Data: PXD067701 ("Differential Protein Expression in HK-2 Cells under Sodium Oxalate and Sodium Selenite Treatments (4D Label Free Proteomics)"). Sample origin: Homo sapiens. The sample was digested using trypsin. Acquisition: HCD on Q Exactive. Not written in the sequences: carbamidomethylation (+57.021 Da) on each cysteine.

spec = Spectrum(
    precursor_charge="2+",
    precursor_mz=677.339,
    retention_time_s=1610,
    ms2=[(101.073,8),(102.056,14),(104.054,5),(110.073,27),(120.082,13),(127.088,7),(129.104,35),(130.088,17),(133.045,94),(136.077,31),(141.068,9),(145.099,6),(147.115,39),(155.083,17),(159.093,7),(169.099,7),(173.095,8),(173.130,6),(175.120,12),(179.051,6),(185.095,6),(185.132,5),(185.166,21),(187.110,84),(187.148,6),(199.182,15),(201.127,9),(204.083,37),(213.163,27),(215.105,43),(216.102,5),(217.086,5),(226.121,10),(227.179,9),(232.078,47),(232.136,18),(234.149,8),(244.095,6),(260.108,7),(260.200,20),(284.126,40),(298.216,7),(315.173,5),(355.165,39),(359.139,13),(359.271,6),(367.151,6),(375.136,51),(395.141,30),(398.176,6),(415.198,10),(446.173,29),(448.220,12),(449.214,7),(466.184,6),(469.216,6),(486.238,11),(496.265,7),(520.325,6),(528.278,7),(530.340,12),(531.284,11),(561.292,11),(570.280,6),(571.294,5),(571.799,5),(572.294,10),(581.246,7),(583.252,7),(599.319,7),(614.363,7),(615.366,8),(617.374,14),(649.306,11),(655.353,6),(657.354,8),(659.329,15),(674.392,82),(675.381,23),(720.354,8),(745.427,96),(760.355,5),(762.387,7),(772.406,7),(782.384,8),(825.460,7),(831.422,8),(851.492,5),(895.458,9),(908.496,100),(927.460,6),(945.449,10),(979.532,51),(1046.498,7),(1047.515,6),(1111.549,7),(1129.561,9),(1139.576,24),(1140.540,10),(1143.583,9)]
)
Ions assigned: 147.115 -> y1 +K, 260.200 -> y2 +L, 359.271 -> y3 +V, 530.340 -> y5 +GN, 617.374 -> y6 +S, 674.392 -> y7 +G, 745.427 -> y8 +A, 908.496 -> y9 +Y, 979.532 -> y10 +A, 1139.576 -> y11 +C, 570.280 -> y11++, 215.105 -> b2 +DV, 375.136 -> b3 +C, 446.173 -> b4 +A, 129.104 -> y1-H2O, 130.088 -> y1-NH3, 657.354 -> y7-NH3, 187.110 -> a2, 216.102 -> internal AGS, 395.141 -> internal CAY, 466.184 -> internal CAYA, 133.045 -> immonium C(cam), 136.077 -> immonium Y
ID: DVCAYAGSGNVLK (99%)
Chemical formula: C57H92N16O20S
Theoretical neutral mass: 1352.6395 Da
Backbone bonds with an ion: 10 of 12
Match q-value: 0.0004
From protein: 26S proteasome non-ATPase regulatory subunit 2 (PSMD2, Q13200)
Protein positions: 596-608
Species: Homo sapiens
Stretches of unproven order: D1-V2, G9-N10